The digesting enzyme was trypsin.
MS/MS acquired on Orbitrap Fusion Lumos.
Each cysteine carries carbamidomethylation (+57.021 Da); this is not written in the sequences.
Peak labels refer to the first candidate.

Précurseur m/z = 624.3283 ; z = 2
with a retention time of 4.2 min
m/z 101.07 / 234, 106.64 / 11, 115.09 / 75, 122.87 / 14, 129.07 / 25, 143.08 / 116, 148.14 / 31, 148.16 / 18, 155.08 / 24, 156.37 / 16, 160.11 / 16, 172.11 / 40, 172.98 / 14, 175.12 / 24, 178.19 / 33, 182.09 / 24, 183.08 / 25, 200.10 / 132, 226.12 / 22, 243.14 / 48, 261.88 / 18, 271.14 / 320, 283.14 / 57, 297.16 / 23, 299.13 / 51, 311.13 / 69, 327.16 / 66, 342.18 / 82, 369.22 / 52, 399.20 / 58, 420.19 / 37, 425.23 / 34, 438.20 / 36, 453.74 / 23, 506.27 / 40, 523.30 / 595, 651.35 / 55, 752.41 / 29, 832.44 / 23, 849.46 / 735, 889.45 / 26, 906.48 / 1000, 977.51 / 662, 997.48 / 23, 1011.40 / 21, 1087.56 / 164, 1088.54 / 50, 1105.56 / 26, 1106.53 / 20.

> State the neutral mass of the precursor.
In daltons, 1246.642, from (m/z − 1.00728) × 2.

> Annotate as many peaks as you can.
imm Q = 101.07, a2 = 115.09, AG internal = 129.07, b2 = 143.08, GP internal = 155.08, AQ-CO internal = 172.11, y1 = 175.12, AQ internal = 200.10, QP internal = 226.12, a3 = 243.14, b3 = 271.14, QPG internal = 283.14, PTQ internal = 327.16, b4 = 342.18, y3 = 369.22, b5 = 399.20, y8 2+ = 425.23, y9 2+ = 453.74, y5-NH3 = 506.27, y5 = 523.30, y6 = 651.35, y7 = 752.41, y8 = 849.46, y9-NH3 = 889.45, y9 = 906.48, y10 = 977.51, y11-H2O = 1087.56, y11-NH3 = 1088.54, y11 = 1105.56

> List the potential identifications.
AAQAGPTQPGPPR
Confidence: 0.99